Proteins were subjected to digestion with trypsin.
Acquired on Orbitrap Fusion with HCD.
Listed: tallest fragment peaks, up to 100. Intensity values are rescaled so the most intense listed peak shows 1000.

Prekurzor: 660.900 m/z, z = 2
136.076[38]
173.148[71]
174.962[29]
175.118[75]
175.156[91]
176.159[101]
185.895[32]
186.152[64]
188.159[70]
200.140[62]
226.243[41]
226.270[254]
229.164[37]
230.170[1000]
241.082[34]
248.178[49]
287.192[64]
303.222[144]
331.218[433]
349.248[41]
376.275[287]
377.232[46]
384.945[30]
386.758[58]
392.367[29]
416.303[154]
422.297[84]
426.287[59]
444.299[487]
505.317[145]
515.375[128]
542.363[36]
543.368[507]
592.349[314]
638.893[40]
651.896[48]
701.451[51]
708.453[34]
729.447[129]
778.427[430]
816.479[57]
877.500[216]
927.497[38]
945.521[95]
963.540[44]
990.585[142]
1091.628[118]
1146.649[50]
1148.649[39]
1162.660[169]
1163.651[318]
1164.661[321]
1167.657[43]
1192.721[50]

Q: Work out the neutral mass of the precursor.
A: Take the m/z, subtract 1.00728, multiply what remains by 2, and you get 1319.785 Da.

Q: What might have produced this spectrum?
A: [+229.1629]-TLVWSEK[+229.1629]
Reliability: firm

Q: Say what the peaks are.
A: {"tag ion": 230.170, "b3": 543.368, "b2": 444.299, "b1": 331.218, "y4": 778.427, "y3": 592.349, "y1": 376.275, "y5": 877.500, "a2": 416.303, "y2": 505.317, "a1": 303.222, "y6": 990.585, "b4": 729.447, "a3": 515.375, "b6": 945.521, "b2-H2O": 426.287, "b5": 816.479, "a4": 701.451, "precursor-H2O²⁺": 651.896}

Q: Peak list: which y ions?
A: y1, y2, y3, y4, y5 and y6.

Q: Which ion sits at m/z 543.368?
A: Peak m/z 543.368 -> b3: the first 3 residues (TLV), charge 1+.

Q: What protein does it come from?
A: Leukotriene A-4 hydrolase (LTA4H, P09960), residues 219 to 225.

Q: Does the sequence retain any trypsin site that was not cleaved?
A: There are none.